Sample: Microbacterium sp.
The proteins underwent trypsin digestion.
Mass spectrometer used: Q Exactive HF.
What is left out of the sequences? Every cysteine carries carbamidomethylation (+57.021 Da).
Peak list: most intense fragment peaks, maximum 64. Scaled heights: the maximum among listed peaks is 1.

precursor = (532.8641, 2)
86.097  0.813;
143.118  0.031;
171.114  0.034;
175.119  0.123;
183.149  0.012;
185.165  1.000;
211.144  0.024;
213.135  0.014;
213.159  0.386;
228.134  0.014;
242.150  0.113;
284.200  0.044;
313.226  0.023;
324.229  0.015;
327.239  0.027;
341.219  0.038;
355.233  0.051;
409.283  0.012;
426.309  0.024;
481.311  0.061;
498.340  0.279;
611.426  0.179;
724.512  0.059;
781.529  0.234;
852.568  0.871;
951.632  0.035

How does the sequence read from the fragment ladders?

Converting the precursor at m/z 532.8641 (2+) to neutral mass gives 1063.714 Da.

y fragments, read from the C-terminus, starting with one water and one proton (19.018):
y1 175.119: +156.101 = R
y? 498.340: +323.221 = a gap of unknown composition
y? 611.426: +113.086 = L/I
y? 724.512: +113.086 = L/I
y? 781.529: +57.017 = G
y? 852.568: +71.039 = A
y? 951.632: +99.064 = V
Beyond the last y ion, up to the whole peptide (MH+): 113.09 = L/I

b ions read from the N-terminal end; the starting point is a proton (1.007):
b2 213.159: +212.152 = possibly L/I + V
b3 284.200: +71.041 = A
b4 341.219: +57.019 = G

From these steps alone: LVAGLL{323.221}R. I and L are not distinguished.

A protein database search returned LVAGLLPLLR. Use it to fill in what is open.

323.221 Da is PLL, whose residues add up to 323.221.
Total: 1063.712 Da calculated, 1063.714 Da from the precursor.

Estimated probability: 0.99
Ion assignments: 86.097 immonium L/I, 143.118 VA-CO internal, 171.114 VA internal, 175.119 y1, 183.149 LP-CO internal, 185.165 a2, 211.144 LP internal, 213.159 b2, 228.134 VAG internal, 242.150 AGL internal, 284.200 b3, 313.226 a4, 324.229 LLP internal, 341.219 b4, 355.233 AGLL internal, 481.311 y4-NH3, 498.340 y4, 611.426 y5, 724.512 y6, 781.529 y7, 852.568 y8, 951.632 y9